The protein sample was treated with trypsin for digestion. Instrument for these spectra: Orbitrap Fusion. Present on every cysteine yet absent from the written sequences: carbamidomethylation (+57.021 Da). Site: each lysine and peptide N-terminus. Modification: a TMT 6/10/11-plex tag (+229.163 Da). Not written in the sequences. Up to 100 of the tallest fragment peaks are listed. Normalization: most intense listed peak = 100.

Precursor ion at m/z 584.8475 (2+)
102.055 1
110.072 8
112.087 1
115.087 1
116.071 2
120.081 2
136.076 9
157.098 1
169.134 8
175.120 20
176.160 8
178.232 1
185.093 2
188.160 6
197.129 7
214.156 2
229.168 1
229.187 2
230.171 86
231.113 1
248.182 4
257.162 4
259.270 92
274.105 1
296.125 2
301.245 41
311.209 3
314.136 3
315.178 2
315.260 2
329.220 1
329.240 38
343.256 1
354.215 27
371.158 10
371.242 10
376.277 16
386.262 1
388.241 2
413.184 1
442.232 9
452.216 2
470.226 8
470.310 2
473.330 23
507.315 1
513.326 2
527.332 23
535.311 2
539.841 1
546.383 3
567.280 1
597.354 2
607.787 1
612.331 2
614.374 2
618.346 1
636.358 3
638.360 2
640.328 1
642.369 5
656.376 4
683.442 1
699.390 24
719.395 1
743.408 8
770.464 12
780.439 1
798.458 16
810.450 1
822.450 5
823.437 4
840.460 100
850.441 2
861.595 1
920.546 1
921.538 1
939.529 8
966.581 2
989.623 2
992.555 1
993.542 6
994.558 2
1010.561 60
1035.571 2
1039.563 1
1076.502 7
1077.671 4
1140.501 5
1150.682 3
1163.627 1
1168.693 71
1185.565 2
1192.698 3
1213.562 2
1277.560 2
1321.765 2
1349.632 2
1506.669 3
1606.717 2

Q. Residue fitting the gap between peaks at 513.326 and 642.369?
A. The two peaks differ by 129.043; this matches glutamate (E), residue mass 129.043.

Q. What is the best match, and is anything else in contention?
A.
1) VPSEGVPVR (0.99)

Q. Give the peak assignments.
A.
| m/z | ion |
|---|---|
| 102.055 | immonium E |
| 112.087 | immonium R-NH3 |
| 175.120 | y1+ |
| 230.171 | intact tag |
| 257.162 | y2-NH3+ |
| 274.105 | SEG internal |
| 296.125 | PSE-H2O internal |
| 301.245 | a1+ |
| 314.136 | PSE internal |
| 329.240 | b1+ |
| 354.215 | y3-NH3+ |
| 371.158 | PSEG internal |
| 371.242 | y3+ |
| 470.226 | PSEGV internal |
| 470.310 | y4+ |
| 513.326 | b3+ |
| 527.332 | y5+ |
| 567.280 | PSEGVP internal |
| 614.374 | a4+ |
| 638.360 | y6-H2O+ |
| 642.369 | b4+ |
| 656.376 | y6+ |
| 699.390 | b5+ |
| 743.408 | y7+ |
| 770.464 | a6+ |
| 798.458 | b6+ |
| 822.450 | y8-H2O+ |
| 823.437 | y8-NH3+ |
| 840.460 | y8+ |
| 1168.693 | precursor+ |

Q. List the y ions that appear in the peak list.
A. y1, y3, y4, y5, y6, y7 and y8.

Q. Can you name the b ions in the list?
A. b1, b3, b4, b5 and b6.

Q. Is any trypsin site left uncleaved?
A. The peptide contains none.